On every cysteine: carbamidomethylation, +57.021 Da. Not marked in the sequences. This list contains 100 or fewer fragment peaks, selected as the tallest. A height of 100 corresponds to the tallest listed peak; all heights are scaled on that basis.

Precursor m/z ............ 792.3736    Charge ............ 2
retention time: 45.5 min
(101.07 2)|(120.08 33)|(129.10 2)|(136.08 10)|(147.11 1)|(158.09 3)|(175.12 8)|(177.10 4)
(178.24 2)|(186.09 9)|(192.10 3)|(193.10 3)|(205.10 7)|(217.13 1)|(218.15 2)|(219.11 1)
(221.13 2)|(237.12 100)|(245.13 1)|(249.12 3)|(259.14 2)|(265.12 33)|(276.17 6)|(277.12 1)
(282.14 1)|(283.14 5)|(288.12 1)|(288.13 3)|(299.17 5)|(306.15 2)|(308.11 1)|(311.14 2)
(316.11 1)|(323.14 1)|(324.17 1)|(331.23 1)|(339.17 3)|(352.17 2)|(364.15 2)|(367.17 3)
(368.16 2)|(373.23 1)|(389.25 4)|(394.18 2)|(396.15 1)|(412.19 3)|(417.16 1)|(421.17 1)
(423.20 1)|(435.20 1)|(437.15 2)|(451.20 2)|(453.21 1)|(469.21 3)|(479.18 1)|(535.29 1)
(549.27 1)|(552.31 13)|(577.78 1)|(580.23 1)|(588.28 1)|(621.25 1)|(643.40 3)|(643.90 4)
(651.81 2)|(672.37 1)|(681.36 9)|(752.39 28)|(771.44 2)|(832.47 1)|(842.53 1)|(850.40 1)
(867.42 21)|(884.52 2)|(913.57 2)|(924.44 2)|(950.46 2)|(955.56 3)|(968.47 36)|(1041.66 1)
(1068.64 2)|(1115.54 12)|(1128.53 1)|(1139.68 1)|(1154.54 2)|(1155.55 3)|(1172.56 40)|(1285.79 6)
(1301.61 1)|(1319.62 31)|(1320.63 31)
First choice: TYFGFTDAEYITR
Estimated confidence: high, 99%
Modified residues: none
Chemical formula: C74H102N16O23
Monoisotopic mass: 1582.7304 Da
Matched intensity: 84%
Bonds covered: 11 of 12
Order taken from the database: T1-Y2
Peak labels: {"120.08": "imm(F)", "136.08": "imm(Y)", "158.09": "y1-NH3", "175.12": "y1", "177.10": "int(FG-CO)", "205.10": "int(FG)", "221.13": "int(FT-CO)", "237.12": "a2", "249.12": "int(FT)", "259.14": "y2-NH3", "265.12": "b2", "276.17": "y2", "283.14": "int(YF-CO)", "288.12": "int(TDA)", "288.13": "int(GFT-H2O)", "306.15": "int(GFT)", "311.14": "int(YF)", "316.11": "int(DAE)", "352.17": "int(FGF)", "364.15": "int(FTD)", "368.16": "int(YFG)", "389.25": "y3", "394.18": "b3-H2O", "412.19": "b3", "417.16": "int(TDAE)", "421.17": "int(GFTD)", "451.20": "b4-H2O", "453.21": "int(FGFT)", "469.21": "b4", "479.18": "int(DAEY)", "535.29": "y4-NH3", "549.27": "y9-H2O²⁺", "552.31": "y4", "577.78": "y10-H2O²⁺", "681.36": "y5", "752.39": "y6", "850.40": "y7-NH3", "867.42": "y7", "950.46": "y8-H2O", "968.47": "y8", "1115.54": "y9", "1154.54": "y10-H2O", "1155.55": "y10-H2O+i", "1172.56": "y10", "1301.61": "y11-H2O", "1319.62": "y11", "1320.63": "y11+i"}

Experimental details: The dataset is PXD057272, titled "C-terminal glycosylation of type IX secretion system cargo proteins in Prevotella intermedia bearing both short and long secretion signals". The sample analysed here came from Prevotella intermedia ATCC 25611 = DSM 20706. The study characterises C-terminal glycosylation and signal cleavage of type IX secretion system cargo proteins in Prevotella intermedia, which carry short or long C-terminal signal domains. Membrane and outer membrane vesicle fractions were partially deglycosylated, separated by SDS-PAGE into gel segments and analysed by LC-MS/MS; culture fluid proteins below 10 kDa were analysed to locate cleavage sites. Digestion enzyme: trypsin. Instrument of acquisition: Orbitrap Fusion Lumos.